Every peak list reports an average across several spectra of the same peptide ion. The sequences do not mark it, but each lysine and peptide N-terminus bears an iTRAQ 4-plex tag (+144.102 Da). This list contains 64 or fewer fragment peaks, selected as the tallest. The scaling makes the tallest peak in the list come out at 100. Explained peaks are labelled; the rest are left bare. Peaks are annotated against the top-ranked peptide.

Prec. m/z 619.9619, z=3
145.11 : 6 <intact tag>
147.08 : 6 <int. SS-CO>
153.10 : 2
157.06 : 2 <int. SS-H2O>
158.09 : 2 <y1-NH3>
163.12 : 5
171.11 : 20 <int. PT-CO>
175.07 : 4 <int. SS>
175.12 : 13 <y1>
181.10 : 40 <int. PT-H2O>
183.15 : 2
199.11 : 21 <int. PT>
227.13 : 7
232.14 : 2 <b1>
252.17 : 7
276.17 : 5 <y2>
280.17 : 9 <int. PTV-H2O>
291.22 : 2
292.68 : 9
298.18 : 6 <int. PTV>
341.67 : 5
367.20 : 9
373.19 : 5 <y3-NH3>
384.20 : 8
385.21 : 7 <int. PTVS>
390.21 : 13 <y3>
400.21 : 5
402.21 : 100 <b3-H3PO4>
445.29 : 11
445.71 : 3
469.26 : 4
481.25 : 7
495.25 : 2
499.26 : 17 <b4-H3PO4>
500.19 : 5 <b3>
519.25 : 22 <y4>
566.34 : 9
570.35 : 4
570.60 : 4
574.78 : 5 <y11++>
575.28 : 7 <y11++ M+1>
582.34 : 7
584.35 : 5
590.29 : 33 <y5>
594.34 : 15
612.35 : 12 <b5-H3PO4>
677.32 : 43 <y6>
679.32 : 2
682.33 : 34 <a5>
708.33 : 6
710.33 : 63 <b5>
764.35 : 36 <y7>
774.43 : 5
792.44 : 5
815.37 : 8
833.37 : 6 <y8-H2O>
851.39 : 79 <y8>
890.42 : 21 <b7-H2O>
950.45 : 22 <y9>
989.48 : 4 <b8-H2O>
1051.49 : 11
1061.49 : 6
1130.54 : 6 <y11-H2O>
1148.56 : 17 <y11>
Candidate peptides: {"SST(+79.97)PLPTVSSSAENTR": "55%", "SS(+79.97)TPLPTVSSSAENTR": "40%"}
Same sequence; the site is what is uncertain.
From protein: Lamina-associated polypeptide 2, isoforms alpha/zeta (Tmpo, Q61033)
Residues: 157-172
Protein's organism: Mus musculus

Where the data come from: This one is from Mus musculus. For these spectra the fragmentation method was HCD.